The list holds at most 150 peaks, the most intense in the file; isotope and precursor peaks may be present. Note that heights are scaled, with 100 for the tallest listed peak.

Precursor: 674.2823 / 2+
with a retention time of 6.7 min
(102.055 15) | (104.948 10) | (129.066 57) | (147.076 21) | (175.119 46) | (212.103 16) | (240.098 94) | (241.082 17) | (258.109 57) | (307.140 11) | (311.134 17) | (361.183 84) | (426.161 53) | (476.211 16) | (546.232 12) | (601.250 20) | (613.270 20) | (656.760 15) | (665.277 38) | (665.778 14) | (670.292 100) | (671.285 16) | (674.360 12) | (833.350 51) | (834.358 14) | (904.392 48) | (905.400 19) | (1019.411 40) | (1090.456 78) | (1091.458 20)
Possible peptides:
1. EQADAYGHDGER (0.99)
Explained intensity: 84%; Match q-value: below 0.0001
Fragment annotation:
ion	m/z
y1	175.12
y3	361.18
y4	476.21
y5	613.27
y6	670.29
y7	833.35
y8	904.39
y9	1019.41
y10	1090.46
b2	258.11
y11-NH3++	601.25
b2-H2O	240.10
b2-NH3	241.08
b3-H2O	311.13
b4-H2O	426.16
a1	102.06
precursor-H2O++	665.28
precursor-H2O++ isotope	665.78
y7 isotope	834.36
y8 isotope	905.40
y10 isotope	1091.46

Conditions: The sample under study is from Myxococcus xanthus DK 1622. Sample details: strain: DK1622 derivative. The proteins had been digested by trypsin. Instrument for these spectra: Q Exactive.